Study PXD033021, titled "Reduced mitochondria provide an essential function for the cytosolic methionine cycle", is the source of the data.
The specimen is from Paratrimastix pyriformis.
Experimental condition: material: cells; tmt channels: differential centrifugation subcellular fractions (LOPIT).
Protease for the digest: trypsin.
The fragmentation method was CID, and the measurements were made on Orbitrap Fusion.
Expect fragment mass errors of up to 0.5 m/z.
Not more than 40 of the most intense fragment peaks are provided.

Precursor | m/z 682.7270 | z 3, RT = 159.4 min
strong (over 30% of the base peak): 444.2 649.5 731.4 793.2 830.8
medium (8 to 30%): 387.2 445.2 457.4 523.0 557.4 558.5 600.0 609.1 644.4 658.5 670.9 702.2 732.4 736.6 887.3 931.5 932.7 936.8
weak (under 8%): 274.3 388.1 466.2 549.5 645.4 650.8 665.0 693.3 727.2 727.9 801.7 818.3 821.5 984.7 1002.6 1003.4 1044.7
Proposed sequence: [TMT6plex]-LSDDGTLLATVSSLGLVR
Assignment confidence: confident, 99%
Runners-up: none
Modified residues: a TMT 6/10/11-plex tag on the N-terminus
Molecular formula: C86[13C]4H157N22[15N]O30
Theoretical neutral mass: 2045.1571 Da
Share of listed intensity explained: 90%
Bond coverage: 10 of 17
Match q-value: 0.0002
Protein's organism: Paratrimastix pyriformis
Matched peaks:
- y2, 274.3
- y3, 387.2
- y4, 444.2
- y5, 557.4
- y6, 644.4
- y7, 731.4
- y10, 1002.6
- b6, 818.3
- b8, 1044.7
- b8²⁺, 523.0
- b10²⁺, 609.1
- b11²⁺, 658.5
- b12²⁺, 702.2
- b15²⁺, 830.8
- b16²⁺, 887.3
- b17²⁺, 936.8
- y10-H2O, 984.7
- b10-H2O²⁺, 600.0
- b11-H2O²⁺, 649.5
- b13-H2O²⁺, 736.6
- b14-H2O²⁺, 793.2
- b15-H2O²⁺, 821.5
- y11²⁺ or b9²⁺, 558.5
- b7 or y9, 931.5
- y3 M+1, 388.1
- y4 M+1, 445.2
- y6 M+1, 645.4
- y7 M+1, 732.4
- y10 M+1, 1003.4